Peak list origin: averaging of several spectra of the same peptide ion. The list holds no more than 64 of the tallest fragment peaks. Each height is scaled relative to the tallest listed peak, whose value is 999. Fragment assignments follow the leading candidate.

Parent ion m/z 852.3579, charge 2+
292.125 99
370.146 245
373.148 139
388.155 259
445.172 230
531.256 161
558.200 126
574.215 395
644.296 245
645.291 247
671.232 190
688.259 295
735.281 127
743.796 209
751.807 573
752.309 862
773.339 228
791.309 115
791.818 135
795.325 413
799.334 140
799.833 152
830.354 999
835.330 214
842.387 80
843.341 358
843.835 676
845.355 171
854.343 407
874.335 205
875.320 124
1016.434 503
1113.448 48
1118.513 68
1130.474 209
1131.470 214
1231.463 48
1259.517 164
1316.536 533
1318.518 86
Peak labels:
ion	m/z
b3-18	370.146
internal-WGE	373.148
b3	388.155
b4	445.172
b5	574.215
y5	644.296
b6-17	671.232
b6	688.259
y12^2	751.807
y12^2+i	752.309
y6	773.339
y13^2	795.325
y7	830.354
prec-18^2	843.341
prec-17^2	843.835
b7	874.335
y8	1016.434
y9-17	1113.448
y9	1130.474
y9+i	1131.470
b11	1231.463
y10	1259.517
y11	1316.536
Interpretation: NSWGENWGENGYYK
Match confidence: 99%
Modifications: none | Calculated monoisotopic mass: 1702.7012 Da | Bond coverage: 10 of 13

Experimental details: Organism(s): Zea mays. Fragmentation | CID.